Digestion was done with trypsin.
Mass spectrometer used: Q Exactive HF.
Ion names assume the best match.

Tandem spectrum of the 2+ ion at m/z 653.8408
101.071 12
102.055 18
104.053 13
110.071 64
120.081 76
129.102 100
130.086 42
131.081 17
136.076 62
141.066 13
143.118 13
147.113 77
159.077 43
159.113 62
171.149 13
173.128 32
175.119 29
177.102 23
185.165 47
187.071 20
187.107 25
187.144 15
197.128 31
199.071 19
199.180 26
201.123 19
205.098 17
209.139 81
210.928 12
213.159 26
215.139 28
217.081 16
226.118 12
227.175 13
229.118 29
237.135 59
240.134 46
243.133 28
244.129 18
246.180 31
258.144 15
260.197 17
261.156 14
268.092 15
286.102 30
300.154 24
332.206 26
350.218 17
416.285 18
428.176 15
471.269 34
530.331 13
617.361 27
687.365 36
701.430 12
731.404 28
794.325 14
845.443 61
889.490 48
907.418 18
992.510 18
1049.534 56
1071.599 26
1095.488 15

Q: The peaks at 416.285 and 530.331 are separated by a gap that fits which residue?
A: The spacing of 114.046 matches asparagine (N), whose residue mass is 114.043.

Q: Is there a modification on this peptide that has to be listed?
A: No, there is none to report.

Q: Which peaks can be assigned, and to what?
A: y1 147.113, y2 246.180, y4 416.285, y5 530.331, y6 617.361, y7 731.404, y8 845.443, y9 992.510, y10 1049.534, b2 159.077, b3 258.144, y1-H2O 129.102, y1-NH3 130.086, b2-H2O 141.066, b3-H2O 240.134, a2 131.081, internal SVG-H2O 226.118, internal SVG 244.129, imm F 120.081

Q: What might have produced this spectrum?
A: ASVGFNNSNGIVK
Conf.: confident, 99%

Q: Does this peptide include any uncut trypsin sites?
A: No missed sites.

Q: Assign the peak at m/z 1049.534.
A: The ion y10 accounts for m/z 1049.534: the last 10 residues (GFNNSNGIVK), charge 1+.

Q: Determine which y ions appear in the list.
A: y1, y2, y4, y5, y6, y7, y8, y9 and y10.

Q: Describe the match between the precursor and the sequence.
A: The theoretical m/z is 653.8411, which gives an error of -0.5 ppm.